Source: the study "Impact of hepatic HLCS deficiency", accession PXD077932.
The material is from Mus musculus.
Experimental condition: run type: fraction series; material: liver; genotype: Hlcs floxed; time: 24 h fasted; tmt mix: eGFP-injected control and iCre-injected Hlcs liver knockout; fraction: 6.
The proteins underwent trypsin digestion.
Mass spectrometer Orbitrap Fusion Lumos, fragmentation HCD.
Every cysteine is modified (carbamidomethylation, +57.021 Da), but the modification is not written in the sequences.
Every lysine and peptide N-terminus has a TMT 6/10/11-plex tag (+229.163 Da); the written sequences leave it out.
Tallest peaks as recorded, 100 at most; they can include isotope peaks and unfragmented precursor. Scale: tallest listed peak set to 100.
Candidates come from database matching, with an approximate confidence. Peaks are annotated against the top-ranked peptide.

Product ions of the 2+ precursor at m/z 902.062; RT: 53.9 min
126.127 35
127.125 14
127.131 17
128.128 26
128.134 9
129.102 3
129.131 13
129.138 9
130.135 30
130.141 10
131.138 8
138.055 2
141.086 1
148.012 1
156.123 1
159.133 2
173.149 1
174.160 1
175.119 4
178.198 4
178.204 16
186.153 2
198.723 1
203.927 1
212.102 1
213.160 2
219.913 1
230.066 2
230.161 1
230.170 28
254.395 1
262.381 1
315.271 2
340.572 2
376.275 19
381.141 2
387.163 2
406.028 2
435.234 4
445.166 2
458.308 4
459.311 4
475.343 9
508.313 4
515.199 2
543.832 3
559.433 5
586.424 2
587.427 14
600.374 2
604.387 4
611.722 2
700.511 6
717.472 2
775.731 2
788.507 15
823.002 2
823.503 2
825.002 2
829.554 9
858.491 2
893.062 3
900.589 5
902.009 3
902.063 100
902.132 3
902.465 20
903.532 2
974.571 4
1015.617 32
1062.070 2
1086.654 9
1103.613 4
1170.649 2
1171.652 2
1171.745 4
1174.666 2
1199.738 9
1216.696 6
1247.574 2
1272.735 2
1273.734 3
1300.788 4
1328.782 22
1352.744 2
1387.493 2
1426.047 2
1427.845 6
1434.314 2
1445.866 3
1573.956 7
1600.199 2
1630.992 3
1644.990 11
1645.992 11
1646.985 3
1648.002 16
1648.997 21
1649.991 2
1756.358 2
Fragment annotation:
m/z 126.127: reporter
m/z 127.125: reporter
m/z 127.131: reporter
m/z 128.128: reporter
m/z 128.134: reporter
m/z 129.131: reporter
m/z 129.138: reporter
m/z 130.135: reporter
m/z 130.141: reporter
m/z 131.138: reporter
m/z 230.170: tag ion
m/z 376.275: y1
m/z 475.343: y2
m/z 508.313: b5++
m/z 543.832: b6++
m/z 559.433: a1
m/z 587.427: b1
m/z 600.374: b7++
m/z 604.387: y3
m/z 700.511: b2
m/z 717.472: y4
m/z 788.507: y5
m/z 829.554: b3
m/z 893.062: parent-H2O++
m/z 902.063: parent++
m/z 974.571: y7
m/z 1015.617: b5
m/z 1086.654: b6
m/z 1103.613: y8
m/z 1171.745: a7
m/z 1199.738: b7
m/z 1216.696: y9
m/z 1300.788: a8
m/z 1328.782: b8
m/z 1427.845: b9
Suggested sequence: KLEADALEVK - 0.99
PTMs: only the fixed ones
Backbone bonds with an ion: 8 of 9
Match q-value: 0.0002
Source protein: Early endosome antigen 1 (Eea1, Q8BL66)
Residues: 734-743
Neutral mass: 1802.109 Da
Order taken from the database: A4-D5